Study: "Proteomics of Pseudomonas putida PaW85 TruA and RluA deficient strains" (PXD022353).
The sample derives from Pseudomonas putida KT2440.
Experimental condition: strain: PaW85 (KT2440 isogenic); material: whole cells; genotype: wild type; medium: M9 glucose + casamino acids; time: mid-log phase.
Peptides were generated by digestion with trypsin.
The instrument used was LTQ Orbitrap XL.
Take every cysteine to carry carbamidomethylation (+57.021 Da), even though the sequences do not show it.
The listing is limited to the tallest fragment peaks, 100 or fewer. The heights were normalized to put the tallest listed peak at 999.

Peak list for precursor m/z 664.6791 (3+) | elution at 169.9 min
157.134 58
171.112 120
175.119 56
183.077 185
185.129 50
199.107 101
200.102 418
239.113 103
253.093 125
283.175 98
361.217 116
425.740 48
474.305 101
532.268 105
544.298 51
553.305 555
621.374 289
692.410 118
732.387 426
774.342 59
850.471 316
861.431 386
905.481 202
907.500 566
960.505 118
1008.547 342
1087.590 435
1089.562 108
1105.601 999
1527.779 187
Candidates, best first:
* AQMGASEVLPTGGTAFISVR: almost certain
Chemical formula: C86H142N24O28S; Theoretical neutral mass: 1991.0146 Da; Mass error: +0.4 ppm; Intensity explained: 71%; Bond coverage: 11 of 19; Protein match: Carbamoyl phosphate synthase large chain (carB, Q88DU6); Residues: 930-949
Fragment assignments: {"171.112": "int PT-CO", "175.119": "y1", "183.077": "b2-NH3", "199.107": "int PT", "200.102": "b2", "361.217": "y3", "425.740": "y8^2+", "474.305": "y4", "544.298": "y11-H2O^2+", "553.305": "y11^2+", "621.374": "y5", "692.410": "y6", "774.342": "b8", "850.471": "y8", "907.500": "y9", "1008.547": "y10", "1087.590": "y11-H2O", "1105.601": "y11"}